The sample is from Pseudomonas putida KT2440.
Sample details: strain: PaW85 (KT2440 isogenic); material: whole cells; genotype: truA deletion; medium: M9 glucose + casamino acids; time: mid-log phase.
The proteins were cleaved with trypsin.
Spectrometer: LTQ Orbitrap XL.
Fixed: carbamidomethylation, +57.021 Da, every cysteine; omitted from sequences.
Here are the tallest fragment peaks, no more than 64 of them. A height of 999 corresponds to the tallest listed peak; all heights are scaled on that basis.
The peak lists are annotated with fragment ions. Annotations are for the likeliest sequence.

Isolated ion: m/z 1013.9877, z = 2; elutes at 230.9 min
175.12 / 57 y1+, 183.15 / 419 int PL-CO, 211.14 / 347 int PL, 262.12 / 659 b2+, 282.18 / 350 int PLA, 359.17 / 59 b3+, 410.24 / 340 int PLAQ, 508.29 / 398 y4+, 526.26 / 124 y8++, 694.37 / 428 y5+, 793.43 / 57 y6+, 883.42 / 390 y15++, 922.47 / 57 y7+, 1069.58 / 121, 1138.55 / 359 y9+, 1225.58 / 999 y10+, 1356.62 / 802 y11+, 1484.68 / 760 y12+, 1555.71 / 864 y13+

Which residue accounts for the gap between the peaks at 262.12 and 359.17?
The residue matching the gap of 97.05 is proline (P), residue mass 97.05.

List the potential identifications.
FNPLAQMSSEEVWGYIR
Confidence: 0.99

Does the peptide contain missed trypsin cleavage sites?
Count: 0.